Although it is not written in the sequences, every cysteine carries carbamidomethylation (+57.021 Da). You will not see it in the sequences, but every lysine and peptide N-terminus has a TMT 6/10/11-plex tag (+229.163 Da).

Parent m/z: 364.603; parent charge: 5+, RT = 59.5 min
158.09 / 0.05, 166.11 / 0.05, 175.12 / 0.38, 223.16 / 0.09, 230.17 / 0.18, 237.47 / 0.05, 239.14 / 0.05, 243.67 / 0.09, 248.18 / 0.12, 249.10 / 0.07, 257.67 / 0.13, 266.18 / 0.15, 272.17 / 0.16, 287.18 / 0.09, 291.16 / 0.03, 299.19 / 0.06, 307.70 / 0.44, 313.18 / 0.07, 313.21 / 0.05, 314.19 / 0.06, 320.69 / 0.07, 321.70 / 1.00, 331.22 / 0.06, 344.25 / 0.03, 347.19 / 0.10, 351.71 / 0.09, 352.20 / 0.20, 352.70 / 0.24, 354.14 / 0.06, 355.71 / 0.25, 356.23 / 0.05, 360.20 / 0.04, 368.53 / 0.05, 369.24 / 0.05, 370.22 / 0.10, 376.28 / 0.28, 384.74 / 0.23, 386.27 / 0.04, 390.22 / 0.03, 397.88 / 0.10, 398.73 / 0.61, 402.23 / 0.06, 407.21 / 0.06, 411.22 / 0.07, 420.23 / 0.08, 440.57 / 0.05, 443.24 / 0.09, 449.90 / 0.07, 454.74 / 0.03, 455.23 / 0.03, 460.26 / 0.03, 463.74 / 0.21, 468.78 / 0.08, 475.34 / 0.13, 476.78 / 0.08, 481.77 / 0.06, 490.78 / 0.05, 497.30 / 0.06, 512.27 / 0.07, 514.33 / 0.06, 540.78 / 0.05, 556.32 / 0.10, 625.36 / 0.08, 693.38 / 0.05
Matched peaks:
- y1 +R, 175.12
- y2 +R, 331.22
- y2^2+, 166.11
- y3 +E, 460.26
- y4^2+ +I, 287.18
- y5^2+ +H, 355.71
- y5^3+, 237.47
- y6^2+ +E, 420.23
- y7^2+ +S, 463.74
- y8^2+ +P, 512.27
- y9^2+ +G, 540.78
- b1 +R, 386.27
- b2 +Q, 514.33
- b2^2+, 257.67
- b3^2+ +Q, 321.70
- b4^2+ +P, 370.22
- b5^2+ +G, 398.73
- b7^2+ +PS, 490.78
- y1-NH3, 158.09
- y2-H2O, 313.21
- y2-NH3, 314.19
- y3-NH3, 443.24
- y4-NH3, 556.32
- y5-NH3, 693.38
- y5-NH3^2+, 347.19
- y6-H2O^2+, 411.22
- y7-H2O^2+, 454.74
- y7-NH3^2+, 455.23
- b2-NH3, 497.30
- b3-NH3, 625.36
- b3-NH3^2+, 313.18
- b5-NH3^2+, 390.22
- b7-H2O^2+, 481.77
- internal SEH, 354.14
- tag ion, 230.17
Sequences that fit:
- RQQPGPSEHIERR, probability 99%
Protein match: Vasodilator-stimulated phosphoprotein (VASP, P50552)
Residues: 143-155
Protein's organism: Homo sapiens
Measured neutral mass: 1817.979 Da

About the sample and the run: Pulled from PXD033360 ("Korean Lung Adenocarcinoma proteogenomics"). Taxonomy: Homo sapiens. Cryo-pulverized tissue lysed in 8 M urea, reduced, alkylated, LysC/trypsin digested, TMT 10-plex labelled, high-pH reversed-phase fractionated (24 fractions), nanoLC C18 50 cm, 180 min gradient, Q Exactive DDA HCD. Sample conditions: material: lung tissue; clinical group: never-smoker lung adenocarcinoma without EGFR or ALK alteration; extract: tryptic peptides, high-pH reversed-phase fraction, global proteome; fraction: 17. Peptides were generated by digestion with trypsin. MS instrument: Q Exactive | fragmentation: HCD.